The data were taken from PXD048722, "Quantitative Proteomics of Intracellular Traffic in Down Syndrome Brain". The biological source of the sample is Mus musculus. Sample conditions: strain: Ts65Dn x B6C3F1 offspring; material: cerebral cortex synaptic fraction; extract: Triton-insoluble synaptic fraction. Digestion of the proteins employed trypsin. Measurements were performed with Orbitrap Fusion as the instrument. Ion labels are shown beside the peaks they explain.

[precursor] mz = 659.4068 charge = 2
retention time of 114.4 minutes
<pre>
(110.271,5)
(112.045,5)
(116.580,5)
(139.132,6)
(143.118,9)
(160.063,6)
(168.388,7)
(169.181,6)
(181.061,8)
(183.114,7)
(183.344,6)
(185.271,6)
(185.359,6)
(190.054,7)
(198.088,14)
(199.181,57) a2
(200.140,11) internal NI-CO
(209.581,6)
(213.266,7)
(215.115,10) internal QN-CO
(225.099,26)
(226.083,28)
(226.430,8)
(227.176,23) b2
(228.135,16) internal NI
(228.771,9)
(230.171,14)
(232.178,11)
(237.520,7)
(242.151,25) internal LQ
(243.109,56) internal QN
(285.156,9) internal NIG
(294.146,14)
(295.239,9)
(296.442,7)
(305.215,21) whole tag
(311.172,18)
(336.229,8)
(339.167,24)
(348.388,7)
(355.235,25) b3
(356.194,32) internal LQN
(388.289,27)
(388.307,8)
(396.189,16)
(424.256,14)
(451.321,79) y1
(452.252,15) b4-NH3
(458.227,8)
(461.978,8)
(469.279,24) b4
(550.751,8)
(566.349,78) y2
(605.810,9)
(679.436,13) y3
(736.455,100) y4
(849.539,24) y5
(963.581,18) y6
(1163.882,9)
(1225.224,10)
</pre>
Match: LLQNIGIDK(tmtpro), probability 0.99
Modified residues: a TMTpro tag on K9 | Elemental formula: C53[13C]7H105N13[15N]2O17 | Theoretical neutral mass: 1316.7988 Da | Precursor error: +0.2 ppm | Share of listed intensity explained: 60% | Bond coverage: 7 of 8 | Protein: Zinc transporter ZIP6 (Slc39a6, Q8C145) | Protein positions: 79-87 | Order not fixed by the main ion series: none